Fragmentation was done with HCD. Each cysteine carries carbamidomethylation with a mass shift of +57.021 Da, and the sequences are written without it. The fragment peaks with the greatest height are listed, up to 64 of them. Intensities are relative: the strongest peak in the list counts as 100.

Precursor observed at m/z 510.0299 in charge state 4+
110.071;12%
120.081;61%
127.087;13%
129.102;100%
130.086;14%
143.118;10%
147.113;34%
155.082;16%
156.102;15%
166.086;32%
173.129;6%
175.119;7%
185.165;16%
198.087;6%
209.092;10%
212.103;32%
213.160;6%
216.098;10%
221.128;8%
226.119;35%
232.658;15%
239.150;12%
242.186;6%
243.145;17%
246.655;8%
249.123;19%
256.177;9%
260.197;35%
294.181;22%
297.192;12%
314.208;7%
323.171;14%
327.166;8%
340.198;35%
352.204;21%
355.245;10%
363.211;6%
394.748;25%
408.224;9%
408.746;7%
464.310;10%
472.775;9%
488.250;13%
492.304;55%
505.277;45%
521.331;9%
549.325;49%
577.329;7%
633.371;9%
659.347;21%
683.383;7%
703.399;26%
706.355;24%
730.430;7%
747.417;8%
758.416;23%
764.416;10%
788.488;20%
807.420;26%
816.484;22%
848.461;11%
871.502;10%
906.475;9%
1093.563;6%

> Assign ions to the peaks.
166.086 is y(1) +F | 294.181 is y(2) +K | 408.224 is y(3) +N | 505.277 is y(4) +P | 633.371 is y(5) +K | 747.417 is y(6) +N | 848.461 is y(7) +T | 1093.563 is y(10) +SGT | 256.177 is b(2) +VR | 355.245 is b(3) +V | 492.304 is b(4) +H | 246.655 is b(4)²⁺ | 549.325 is b(5) +G | 703.399 is b(7) +PG | 352.204 is b(7)²⁺ | 816.484 is b(8) +I | 408.746 is b(8)²⁺ | 472.775 is b(9)²⁺ +Q | 488.250 is y(4)-NH3 | 659.347 is y(12)-NH3²⁺ | 239.150 is b(2)-NH3 | 120.081 is b(2)-NH3²⁺ | 464.310 is a(4) | 521.331 is a(5) | 788.488 is a(8) | 127.087 is GP-CO internal | 155.082 is GP internal | 198.087 is QS-H2O internal | 212.103 is PN internal | 216.098 is QS internal | 243.145 is NK internal | 340.198 is NKP internal | 110.071 is immonium H

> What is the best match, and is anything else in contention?
VRVHGPGIQSGTTNKPNKF
Conf.: near certain, 99%
Alternative assignments: -

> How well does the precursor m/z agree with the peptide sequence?
That is an error of -0.5 ppm, since the calculated m/z is 510.0302.

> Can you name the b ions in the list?
b2, b3, b4, b5, b7, b8 and b9.

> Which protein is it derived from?
Filamin-A (FLNA, P21333), residues 1358 to 1376.